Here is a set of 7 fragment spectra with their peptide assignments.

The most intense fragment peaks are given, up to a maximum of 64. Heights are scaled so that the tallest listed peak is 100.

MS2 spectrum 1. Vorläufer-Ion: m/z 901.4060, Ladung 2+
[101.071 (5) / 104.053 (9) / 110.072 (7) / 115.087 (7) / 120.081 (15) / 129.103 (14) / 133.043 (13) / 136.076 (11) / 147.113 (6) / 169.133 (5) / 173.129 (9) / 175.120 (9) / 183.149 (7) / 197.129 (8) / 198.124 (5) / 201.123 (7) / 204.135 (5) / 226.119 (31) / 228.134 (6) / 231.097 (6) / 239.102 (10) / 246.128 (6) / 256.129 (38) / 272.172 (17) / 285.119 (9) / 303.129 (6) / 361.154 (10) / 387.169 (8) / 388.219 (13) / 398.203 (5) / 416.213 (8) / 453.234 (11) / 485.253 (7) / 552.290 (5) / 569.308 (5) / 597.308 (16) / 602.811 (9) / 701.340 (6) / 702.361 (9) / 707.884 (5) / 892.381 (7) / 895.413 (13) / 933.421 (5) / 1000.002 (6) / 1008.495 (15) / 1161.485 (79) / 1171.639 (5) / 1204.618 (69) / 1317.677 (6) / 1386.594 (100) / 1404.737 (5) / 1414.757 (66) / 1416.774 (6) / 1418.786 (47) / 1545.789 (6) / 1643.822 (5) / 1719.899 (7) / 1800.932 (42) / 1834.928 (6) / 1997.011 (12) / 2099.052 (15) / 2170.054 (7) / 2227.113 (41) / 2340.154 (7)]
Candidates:
- ASSGLPQPGDEYDFYR (confidence 0.90)
Modified residues: none
Mass error: +1.1 ppm
Source protein: Exosome complex component 10 (EXOSC10, A0A8V0ZSG2)
Residues: 7-22
Taxon: Gallus gallus
Order not shown by the fragments: A1-G4, P6-Q7, P8-D10, E11-D13, F14-Y15
Peak identities:
m/z 175.120: y1
m/z 485.253: y3
m/z 892.381: y6
m/z 1161.485: y9
m/z 1386.594: y11
m/z 303.129: b4
m/z 416.213: b5
m/z 285.119: b4-H2O
m/z 398.203: b5-H2O
m/z 388.219: a5
m/z 101.071: Q immonium
m/z 120.081: F immonium
m/z 136.076: Y immonium

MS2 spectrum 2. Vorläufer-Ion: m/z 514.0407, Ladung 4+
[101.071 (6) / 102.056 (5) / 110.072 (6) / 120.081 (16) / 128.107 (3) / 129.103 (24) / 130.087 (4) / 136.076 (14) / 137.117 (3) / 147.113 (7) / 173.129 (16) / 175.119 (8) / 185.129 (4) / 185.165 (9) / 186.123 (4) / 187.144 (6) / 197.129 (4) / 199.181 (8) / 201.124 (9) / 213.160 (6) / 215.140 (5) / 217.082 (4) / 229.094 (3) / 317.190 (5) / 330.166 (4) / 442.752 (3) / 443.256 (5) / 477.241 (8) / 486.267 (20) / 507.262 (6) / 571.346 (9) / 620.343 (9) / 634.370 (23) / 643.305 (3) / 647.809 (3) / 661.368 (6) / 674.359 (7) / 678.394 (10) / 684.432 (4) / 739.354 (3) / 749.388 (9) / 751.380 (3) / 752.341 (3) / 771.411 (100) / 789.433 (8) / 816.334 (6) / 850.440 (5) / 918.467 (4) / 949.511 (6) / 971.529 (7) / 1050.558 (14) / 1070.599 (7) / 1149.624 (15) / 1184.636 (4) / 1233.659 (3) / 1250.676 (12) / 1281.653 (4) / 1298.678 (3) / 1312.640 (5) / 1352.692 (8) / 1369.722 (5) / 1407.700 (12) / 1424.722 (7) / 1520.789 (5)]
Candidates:
- LKSELIANNVSLPGGEQRK (confidence 0.99)
Modified residues: none
Mass error: +0.5 ppm
Order not shown by the fragments: L1-L5, G14-R18
Peak identities:
m/z 147.113: y1
m/z 674.359: y6
m/z 771.411: y7
m/z 442.752: y8++
m/z 971.529: y9
m/z 486.267: y9++
m/z 1070.599: y10
m/z 1184.636: y11
m/z 1298.678: y12
m/z 1369.722: y13
m/z 571.346: b5
m/z 684.432: b6
m/z 129.103: y1-H2O
m/z 130.087: y1-NH3
m/z 1281.653: y12-NH3
m/z 1352.692: y13-NH3
m/z 330.166: int SEL
m/z 101.071: Q immonium
m/z 102.056: E immonium

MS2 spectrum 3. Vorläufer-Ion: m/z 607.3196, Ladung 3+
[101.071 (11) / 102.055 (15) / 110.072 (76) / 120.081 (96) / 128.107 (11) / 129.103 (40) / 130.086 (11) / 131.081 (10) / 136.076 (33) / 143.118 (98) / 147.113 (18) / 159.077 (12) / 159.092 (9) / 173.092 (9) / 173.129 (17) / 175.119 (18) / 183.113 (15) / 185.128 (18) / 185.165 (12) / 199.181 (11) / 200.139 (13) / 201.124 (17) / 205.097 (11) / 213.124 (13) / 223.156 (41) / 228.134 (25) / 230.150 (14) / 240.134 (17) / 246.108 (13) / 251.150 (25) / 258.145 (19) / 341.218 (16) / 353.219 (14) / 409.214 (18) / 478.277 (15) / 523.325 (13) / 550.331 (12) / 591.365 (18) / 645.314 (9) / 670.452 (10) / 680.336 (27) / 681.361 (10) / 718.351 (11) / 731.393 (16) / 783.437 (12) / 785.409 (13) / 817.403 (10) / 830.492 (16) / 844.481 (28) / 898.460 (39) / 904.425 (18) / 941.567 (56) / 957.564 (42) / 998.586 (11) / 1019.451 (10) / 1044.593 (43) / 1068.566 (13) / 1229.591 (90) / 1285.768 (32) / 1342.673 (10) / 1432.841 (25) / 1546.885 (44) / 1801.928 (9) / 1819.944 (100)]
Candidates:
- HINLLPLDSHGVDFSR (confidence 0.99)
Modified residues: none
Mass error: -0.4 ppm
Order not shown by the fragments: H1-I2, N3-L4, P6-L7, G11-D13, F14-S15
Peak identities:
m/z 175.119: y1
m/z 409.214: y3
m/z 680.336: y6
m/z 817.403: y7
m/z 904.425: y8
m/z 1019.451: y9
m/z 1229.591: y11
m/z 1342.673: y12
m/z 785.409: y14++
m/z 251.150: b2
m/z 478.277: b4
m/z 591.365: b5
m/z 223.156: a2
m/z 1819.944: parent
m/z 341.218: int INL
m/z 110.072: H immonium
m/z 120.081: F immonium

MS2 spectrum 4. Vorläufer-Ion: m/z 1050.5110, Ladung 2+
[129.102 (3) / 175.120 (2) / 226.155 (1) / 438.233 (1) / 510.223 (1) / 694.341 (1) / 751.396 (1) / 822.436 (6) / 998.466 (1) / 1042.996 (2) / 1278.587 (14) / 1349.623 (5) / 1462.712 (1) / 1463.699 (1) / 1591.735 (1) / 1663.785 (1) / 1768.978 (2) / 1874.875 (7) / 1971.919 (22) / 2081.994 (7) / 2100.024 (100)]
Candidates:
- KPPDAELAPETSNFNWQR (confidence 0.90)
Modified residues: none
Mass error: +0.1 ppm
Source protein: HEAT repeat-containing protein 1 (HEATR1, A0A8V0Y8Z0)
Residues: 1279-1296
Taxon: Gallus gallus
Order not shown by the fragments: P3-D4, P9-Q17
Peak identities:
m/z 175.120: y1
m/z 1278.587: y10
m/z 1349.623: y11
m/z 1462.712: y12
m/z 1591.735: y13
m/z 1874.875: y16
m/z 1971.919: y17
m/z 226.155: b2
m/z 438.233: b4
m/z 751.396: b7
m/z 822.436: b8
m/z 2100.024: parent
m/z 510.223: int PPDAE

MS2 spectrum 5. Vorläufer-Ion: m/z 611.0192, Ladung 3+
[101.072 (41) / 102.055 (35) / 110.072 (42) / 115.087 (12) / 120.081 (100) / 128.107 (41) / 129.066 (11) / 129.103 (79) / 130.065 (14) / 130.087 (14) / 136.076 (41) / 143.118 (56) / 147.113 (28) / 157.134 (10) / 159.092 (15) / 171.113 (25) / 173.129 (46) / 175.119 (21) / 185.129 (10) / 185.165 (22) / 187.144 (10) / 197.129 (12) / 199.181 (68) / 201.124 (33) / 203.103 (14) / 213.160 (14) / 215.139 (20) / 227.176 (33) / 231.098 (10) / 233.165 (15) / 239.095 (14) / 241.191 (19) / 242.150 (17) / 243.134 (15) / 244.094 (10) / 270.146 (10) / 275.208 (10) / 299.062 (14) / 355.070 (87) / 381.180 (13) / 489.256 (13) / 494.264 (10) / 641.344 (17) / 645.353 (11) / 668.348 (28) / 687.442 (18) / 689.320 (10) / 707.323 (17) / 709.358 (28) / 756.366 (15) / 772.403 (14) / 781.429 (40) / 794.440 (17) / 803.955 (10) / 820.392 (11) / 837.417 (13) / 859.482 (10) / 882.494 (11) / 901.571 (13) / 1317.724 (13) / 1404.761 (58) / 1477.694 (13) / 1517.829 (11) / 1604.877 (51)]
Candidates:
- ILSISADTETIGEILKK (confidence 0.99)
Modified residues: none
Mass error: +0.4 ppm
Order not shown by the fragments: S3-I4, A6-E9, T10-I11, G12-L15
Peak identities:
m/z 147.113: y1
m/z 275.208: y2
m/z 687.442: y6
m/z 901.571: y8
m/z 1317.724: y12
m/z 1404.761: y13
m/z 1604.877: y15
m/z 859.482: y16++
m/z 227.176: b2
m/z 129.103: y1-H2O
m/z 130.087: y1-NH3
m/z 199.181: a2
m/z 102.055: E immonium

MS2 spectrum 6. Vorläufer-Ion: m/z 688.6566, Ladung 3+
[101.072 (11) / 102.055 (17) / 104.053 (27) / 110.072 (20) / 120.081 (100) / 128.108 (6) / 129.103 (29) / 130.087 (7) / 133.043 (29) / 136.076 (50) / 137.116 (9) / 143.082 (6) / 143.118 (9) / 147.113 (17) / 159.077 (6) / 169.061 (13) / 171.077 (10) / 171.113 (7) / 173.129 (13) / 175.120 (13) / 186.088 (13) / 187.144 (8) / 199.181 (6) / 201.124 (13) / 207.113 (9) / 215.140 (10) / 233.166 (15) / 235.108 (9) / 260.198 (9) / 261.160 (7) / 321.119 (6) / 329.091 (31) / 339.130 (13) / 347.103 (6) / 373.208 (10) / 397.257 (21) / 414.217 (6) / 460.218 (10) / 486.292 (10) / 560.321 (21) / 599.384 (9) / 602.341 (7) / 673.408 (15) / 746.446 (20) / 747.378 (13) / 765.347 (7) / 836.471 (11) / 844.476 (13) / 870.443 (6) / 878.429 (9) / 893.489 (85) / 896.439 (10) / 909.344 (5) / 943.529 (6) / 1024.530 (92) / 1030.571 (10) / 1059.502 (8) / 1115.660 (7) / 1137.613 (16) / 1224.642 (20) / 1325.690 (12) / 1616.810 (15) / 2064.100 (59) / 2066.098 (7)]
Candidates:
- EGC[Carbamidomethyl]TGSFTSIMGYLYHIK (confidence 0.99)
Modified residues: carbamidomethylation on C3
Mass error: -0.6 ppm
Source protein: Zinc finger protein 512 (ZNF512, A0A8V0Y7S3)
Residues: 266-283
Taxon: Gallus gallus
Order not shown by the fragments: E1-C3, G5-F7
Peak identities:
m/z 147.113: y1
m/z 260.198: y2
m/z 397.257: y3
m/z 560.321: y4
m/z 673.408: y5
m/z 836.471: y6
m/z 893.489: y7
m/z 1024.530: y8
m/z 1137.613: y9
m/z 1224.642: y10
m/z 1325.690: y11
m/z 1616.810: y14
m/z 347.103: b3
m/z 129.103: y1-H2O
m/z 130.087: y1-NH3
m/z 169.061: b2-H2O
m/z 329.091: b3-H2O
m/z 909.344: b9-H2O
m/z 102.055: a1
m/z 159.077: a2
m/z 173.129: int SI-CO
m/z 201.124: int SI
m/z 207.113: int SF-CO
m/z 235.108: int SF
m/z 414.217: int LYH
m/z 104.053: M immonium
m/z 110.072: H immonium
m/z 120.081: F immonium
m/z 133.043: C(cam) immonium
m/z 136.076: Y immonium

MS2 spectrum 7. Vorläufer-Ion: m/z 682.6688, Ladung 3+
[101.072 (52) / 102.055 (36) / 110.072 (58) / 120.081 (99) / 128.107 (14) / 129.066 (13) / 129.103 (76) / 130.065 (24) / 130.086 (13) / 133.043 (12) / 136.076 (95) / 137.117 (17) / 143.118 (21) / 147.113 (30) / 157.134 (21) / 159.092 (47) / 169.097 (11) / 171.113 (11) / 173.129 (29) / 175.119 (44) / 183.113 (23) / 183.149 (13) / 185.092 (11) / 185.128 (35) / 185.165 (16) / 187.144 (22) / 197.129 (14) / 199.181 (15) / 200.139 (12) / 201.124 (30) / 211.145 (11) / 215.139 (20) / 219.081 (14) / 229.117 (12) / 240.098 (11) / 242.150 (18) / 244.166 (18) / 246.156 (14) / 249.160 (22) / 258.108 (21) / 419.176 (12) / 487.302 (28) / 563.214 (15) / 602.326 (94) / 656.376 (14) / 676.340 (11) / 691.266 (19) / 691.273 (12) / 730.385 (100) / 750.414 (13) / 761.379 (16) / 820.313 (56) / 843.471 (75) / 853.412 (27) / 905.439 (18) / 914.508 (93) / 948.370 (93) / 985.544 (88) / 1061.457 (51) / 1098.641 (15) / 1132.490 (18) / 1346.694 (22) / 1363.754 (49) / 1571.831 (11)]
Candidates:
- M[Oxidation]ASEQQEQLAALQDQLAR (confidence 0.99)
Modified residues: oxidation on M1
Mass error: -0.1 ppm
Order not shown by the fragments: M1-A2, S3-Q5, Q15-L16
Peak identities:
m/z 175.119: y1
m/z 246.156: y2
m/z 487.302: y4
m/z 602.326: y5
m/z 730.385: y6
m/z 843.471: y7
m/z 914.508: y8
m/z 985.544: y9
m/z 219.081: b2
m/z 563.214: b5
m/z 691.273: b6
m/z 820.313: b7
m/z 948.370: b8
m/z 1061.457: b9
m/z 1132.490: b10
m/z 157.134: int LA-CO
m/z 185.128: int LA
m/z 240.098: int EQ-H2O
m/z 242.150: int QL
m/z 258.108: int EQ
m/z 101.072: Q immonium
m/z 102.055: E immonium

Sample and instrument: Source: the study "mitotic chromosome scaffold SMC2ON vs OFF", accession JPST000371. The origin of the sample is Gallus gallus. The study compares the protein composition of mitotic chromosome scaffolds from chicken cells with the condensin subunit SMC2 switched on or off. It uses SILAC labelling so that both conditions are mixed and quantified within the same runs. Protein digestion was performed with trypsin. MS instrument: LTQ Orbitrap Velos.